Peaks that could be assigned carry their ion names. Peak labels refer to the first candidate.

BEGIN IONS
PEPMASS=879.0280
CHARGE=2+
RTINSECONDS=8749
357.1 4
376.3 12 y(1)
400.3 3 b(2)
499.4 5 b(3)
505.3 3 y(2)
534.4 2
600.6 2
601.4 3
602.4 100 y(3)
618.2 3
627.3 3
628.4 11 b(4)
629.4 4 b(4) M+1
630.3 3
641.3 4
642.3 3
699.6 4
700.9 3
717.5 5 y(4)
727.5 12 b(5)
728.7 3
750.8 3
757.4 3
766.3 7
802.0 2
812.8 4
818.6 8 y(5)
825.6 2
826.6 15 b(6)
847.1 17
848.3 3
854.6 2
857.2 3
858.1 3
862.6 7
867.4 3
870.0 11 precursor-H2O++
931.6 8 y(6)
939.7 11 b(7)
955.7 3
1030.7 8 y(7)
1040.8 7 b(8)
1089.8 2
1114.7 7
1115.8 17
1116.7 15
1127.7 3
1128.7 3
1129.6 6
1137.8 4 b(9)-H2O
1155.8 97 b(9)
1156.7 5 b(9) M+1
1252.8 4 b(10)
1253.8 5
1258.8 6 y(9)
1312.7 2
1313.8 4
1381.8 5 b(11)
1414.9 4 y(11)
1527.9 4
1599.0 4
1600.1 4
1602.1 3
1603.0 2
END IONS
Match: [TMT6plex]-LGVQ[Deamidated]VVITDPEK[TMT6plex] [99%]
Modified residues: a TMT 6/10/11-plex tag on the N-terminus, deamidation on Q4 and a TMT 6/10/11-plex tag on K12 | Calculated monoisotopic mass: 1756.0388 Da | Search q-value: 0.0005 | Organism: Homo sapiens | Observed mass: 1756.041 Da

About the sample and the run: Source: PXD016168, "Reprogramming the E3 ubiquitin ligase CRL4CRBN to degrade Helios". The specimen is from Homo sapiens. Conditions of this sample: run type: fraction series; strain: Jurkat; material: cells; health: T-cell acute lymphoblastic leukemia cell line; time: 4 hours; tmt channels: vehicle (DMSO) x3, ALV1 1 µM, ALV2 1 µM; fraction: 17. The proteins had been digested by trypsin. These are CID spectra acquired on Orbitrap Fusion Lumos. Fragment masses are of low resolution, good to about 0.5 m/z.